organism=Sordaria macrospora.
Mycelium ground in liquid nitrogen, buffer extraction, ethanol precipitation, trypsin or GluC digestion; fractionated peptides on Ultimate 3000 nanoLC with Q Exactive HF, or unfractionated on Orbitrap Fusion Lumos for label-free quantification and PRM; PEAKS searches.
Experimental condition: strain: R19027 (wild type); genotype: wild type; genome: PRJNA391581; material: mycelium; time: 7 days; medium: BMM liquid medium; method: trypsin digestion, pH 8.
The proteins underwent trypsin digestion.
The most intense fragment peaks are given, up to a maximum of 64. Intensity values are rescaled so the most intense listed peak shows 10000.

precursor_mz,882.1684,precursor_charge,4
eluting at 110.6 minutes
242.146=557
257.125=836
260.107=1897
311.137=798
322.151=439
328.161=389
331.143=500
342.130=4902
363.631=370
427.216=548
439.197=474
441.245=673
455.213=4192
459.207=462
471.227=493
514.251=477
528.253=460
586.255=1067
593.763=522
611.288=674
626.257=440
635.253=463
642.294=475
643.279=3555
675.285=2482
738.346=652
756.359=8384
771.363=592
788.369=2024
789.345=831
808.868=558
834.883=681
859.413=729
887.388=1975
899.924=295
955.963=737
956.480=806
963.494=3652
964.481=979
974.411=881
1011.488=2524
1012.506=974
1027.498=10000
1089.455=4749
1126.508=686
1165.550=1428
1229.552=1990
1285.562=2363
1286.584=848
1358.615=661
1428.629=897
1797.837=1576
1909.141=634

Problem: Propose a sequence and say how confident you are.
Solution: DPEIMGIMSDPVMQAILQQAQSDPAALSEHM[+15.9949]R (near certain, 98%)

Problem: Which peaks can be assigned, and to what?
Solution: 257.125 is internal-QQ; 260.107 is internal-MQ; 322.151 is y2; 328.161 is internal-QQA; 331.143 is internal-MQA; 342.130 is b3; 427.216 is a4; 441.245 is internal-LQQA; 455.213 is b4; 459.207 is y3; 471.227 is internal-PEIM; 514.251 is y9^2+; 586.255 is b5; 611.288 is y5-CH4SO; 643.279 is b6; 675.285 is y5; 738.346 is b7-H2O; 756.359 is b7; 788.369 is y6; 859.413 is y7; 887.388 is b8; 955.963 is y17^2+; 963.494 is y9-CH4SO; 1027.498 is y9; 1089.455 is b10; 1165.550 is y11-CH4SO; 1229.552 is y11; 1285.562 is b12; 1428.629 is y13; 1797.837 is y16

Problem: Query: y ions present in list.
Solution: y2, y3, y5, y6, y7, y9, y11, y13, y16 and y17.

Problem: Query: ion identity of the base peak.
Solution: The ion observed at m/z 1027.498 is y9. It represents the last 9 residues (PAALSEHMR), charge 1+.

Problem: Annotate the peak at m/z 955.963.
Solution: The signal at m/z 955.963 corresponds to y17^2+, namely the last 17 residues (ILQQAQSDPAALSEHMR), charge 2+.